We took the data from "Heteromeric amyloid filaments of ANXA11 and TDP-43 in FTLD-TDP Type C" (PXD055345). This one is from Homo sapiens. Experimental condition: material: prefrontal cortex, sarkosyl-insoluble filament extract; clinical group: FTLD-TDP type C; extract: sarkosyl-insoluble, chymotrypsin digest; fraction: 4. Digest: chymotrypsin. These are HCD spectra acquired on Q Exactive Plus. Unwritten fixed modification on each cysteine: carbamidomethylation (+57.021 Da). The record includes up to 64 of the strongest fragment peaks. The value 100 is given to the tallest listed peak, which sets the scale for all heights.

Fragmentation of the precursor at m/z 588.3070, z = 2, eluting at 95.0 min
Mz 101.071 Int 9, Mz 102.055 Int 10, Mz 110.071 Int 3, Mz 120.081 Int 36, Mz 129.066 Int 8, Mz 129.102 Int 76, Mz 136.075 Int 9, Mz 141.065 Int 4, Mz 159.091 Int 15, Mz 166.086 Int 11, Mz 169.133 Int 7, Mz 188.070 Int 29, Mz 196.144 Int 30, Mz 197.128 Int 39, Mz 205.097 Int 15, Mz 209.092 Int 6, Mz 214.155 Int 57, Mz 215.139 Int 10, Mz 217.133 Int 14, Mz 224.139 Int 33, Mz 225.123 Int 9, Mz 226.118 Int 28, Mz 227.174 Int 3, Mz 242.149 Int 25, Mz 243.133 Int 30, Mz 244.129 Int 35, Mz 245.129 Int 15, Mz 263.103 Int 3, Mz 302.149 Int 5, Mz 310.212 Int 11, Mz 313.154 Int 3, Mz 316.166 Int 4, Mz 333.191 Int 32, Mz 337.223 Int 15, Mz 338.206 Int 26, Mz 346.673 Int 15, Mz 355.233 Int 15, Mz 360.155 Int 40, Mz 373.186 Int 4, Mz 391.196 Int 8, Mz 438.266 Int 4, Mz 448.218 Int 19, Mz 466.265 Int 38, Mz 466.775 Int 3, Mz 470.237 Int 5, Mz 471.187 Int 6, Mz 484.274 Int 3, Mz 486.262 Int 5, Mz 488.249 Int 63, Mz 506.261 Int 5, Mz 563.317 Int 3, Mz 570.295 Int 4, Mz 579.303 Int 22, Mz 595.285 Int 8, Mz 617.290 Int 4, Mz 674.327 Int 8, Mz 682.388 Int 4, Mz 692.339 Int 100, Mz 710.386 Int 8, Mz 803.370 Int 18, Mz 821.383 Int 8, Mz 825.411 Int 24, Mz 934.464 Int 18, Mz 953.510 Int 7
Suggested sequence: QLLEPFDKW, 0.99
Precursor mass error: -2.4 ppm
Matched intensity: 73%
Backbone bonds with an ion: 7 of 8
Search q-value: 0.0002
Source protein: Aconitate hydratase, mitochondrial (ACO2, Q99798)
Species: Homo sapiens
Order taken from the database: Q1-L2
Labelled peaks:
ion	m/z
y5+	692.34
internal PFDK	488.25
a2+	214.16
internal PFD	360.16
b4-H2O+	466.27
immonium F	120.08
internal DK	244.13
b2-H2O+	224.14
y2+	333.19
internal LE	243.13
b3-NH3+	338.21
b2+	242.15
b7-H2O+	825.41
p-H2O++	579.30
y3+	448.22
y6-H2O+	803.37
y7+	934.46
immonium W	159.09
b3-H2O+	337.22
y1+	205.10
internal PF	245.13
b3+	355.23
y5++	346.67
internal PF-CO	217.13
internal LE-CO	215.14
immonium E	102.06
a1+	101.07
b2-NH3+	225.12
y6+	821.38
internal FDK	391.20
y4+	595.29
b6-H2O+	710.39
y5-H2O+	674.33
b8-H2O+	953.51
b8++	486.26
y2-NH3+	316.17
b4+	484.27
internal FD	263.10
internal LL	227.17
b5-H2O+	563.32